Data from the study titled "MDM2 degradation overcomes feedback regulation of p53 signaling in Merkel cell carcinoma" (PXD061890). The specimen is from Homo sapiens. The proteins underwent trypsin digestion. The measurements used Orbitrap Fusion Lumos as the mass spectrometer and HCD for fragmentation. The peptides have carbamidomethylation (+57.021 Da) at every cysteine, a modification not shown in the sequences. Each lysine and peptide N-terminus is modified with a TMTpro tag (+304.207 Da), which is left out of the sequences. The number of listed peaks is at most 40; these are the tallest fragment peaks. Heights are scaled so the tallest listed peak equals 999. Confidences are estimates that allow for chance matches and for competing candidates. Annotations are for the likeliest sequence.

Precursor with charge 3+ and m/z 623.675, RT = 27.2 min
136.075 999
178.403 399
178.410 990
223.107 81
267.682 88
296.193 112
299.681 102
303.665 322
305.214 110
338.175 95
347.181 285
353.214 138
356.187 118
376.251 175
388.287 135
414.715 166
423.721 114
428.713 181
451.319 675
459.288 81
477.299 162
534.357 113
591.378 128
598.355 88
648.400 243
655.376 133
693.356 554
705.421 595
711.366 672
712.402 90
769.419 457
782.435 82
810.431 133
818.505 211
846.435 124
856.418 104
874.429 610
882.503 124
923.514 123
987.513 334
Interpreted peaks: 136.075: Imm-Y | 267.682: y2-CH4SO^2+ | 299.681: y2^2+ | 305.214: intact tag | 376.251: b1 | 451.319: y1 | 459.288: b2-H2O | 477.299: b2 | 534.357: y2-CH4SO | 591.378: y3-CH4SO | 598.355: y2 | 648.400: y4-CH4SO | 655.376: y3 | 693.356: b4-H2O | 705.421: y5-CH4SO | 711.366: b4 | 712.402: y4 | 769.419: y5 | 810.431: b5-CH4SO | 818.505: y6-CH4SO | 846.435: a5 | 856.418: b5-H2O | 874.429: b5 | 882.503: y6 | 923.514: b6-CH4SO | 987.513: b6
Proposed peptide: ATM[+15.9949]SYLLGGGM[+15.9949]K
ID confidence: 0.99
Mods: oxidation on M3 and oxidation on M11; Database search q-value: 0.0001; Protein match: Tetratricopeptide repeat protein 19, mitochondrial (TTC19, Q6DKK2); Position in protein: 161-172; Protein's organism: Homo sapiens; Neutral mass: 1868.003 Da